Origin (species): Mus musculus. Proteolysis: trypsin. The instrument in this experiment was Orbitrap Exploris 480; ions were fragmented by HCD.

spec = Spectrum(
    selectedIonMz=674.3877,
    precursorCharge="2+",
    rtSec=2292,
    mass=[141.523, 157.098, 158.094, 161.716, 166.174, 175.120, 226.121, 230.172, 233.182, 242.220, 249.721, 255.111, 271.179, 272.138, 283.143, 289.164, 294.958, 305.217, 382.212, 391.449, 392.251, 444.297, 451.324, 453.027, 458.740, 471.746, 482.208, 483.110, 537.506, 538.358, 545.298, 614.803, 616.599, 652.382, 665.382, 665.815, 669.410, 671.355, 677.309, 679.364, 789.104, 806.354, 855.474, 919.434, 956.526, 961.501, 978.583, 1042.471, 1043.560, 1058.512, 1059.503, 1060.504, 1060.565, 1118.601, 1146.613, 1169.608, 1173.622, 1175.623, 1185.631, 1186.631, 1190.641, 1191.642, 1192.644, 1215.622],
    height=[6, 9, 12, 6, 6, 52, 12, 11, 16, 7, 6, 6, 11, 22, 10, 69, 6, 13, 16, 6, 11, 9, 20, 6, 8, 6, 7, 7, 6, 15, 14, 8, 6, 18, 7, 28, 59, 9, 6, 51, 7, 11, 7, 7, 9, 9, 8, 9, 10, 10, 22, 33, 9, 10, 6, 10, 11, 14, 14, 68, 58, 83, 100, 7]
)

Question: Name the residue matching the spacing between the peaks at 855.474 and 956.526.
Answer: The distance between the peaks is 101.052, which fits the residue mass of threonine (T), 101.048.

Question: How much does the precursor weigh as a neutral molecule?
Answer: Multiplying (m/z − 1.00728) by 2 gives a neutral mass of 1346.761 Da.

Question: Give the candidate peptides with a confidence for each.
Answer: (tmtpro)-STGEPQGVIR
Conf.: near certain, 99%

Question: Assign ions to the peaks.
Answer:
y1 175.120
y4 444.297
y6 669.410
y8 855.474
y9 956.526
b1 392.251
b4 679.364
b7 961.501
b8 1060.565
y1-NH3 158.094
y2-NH3 271.179
y6-NH3 652.382
precursor-H2O^2+ 665.382
int. PQG 283.143
int. PQGV 382.212
tag ion 305.217